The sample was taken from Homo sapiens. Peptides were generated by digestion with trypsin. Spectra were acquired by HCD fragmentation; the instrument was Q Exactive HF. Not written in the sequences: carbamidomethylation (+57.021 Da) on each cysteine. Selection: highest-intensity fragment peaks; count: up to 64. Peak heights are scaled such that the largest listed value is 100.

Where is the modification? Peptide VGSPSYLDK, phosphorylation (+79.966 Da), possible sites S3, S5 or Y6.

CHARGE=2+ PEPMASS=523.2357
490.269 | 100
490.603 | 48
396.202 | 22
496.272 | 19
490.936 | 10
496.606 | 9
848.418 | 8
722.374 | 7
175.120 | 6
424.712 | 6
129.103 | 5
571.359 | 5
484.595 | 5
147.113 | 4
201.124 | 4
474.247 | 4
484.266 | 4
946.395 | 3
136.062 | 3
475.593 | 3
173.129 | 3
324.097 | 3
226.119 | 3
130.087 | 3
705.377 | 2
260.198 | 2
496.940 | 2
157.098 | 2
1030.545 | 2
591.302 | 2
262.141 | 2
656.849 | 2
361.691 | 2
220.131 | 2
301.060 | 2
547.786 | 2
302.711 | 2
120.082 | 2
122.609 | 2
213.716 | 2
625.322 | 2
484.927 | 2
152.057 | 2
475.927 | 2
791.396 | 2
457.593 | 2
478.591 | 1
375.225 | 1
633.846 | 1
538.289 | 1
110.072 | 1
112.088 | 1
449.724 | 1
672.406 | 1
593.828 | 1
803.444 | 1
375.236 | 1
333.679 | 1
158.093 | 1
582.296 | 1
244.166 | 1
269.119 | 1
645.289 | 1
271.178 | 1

Supporting ion data: b3 at 324.097, y6++ at 361.691 and y6 at 722.374. Fit: S3, not S5. S3, not Y6, is consistent with b3 at 324.097, y6++ at 361.691 and y6 at 722.374. S3 is the modified position, so the peptide reads VGS[Phospho]PSYLDK.

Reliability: 0.99
Fragment annotation:
147.113: y1
262.141: y2
375.225: y3
538.289: y4
625.322: y5
722.374: y6
361.691: y6++
946.395: y8
157.098: b2
324.097: b3
130.087: y1-NH3
791.396: y7-H3PO4
396.202: y7-H3PO4++
848.418: y8-H3PO4
424.712: y8-H3PO4++
226.119: b3-H3PO4
129.103: a2
474.247: p-H3PO4++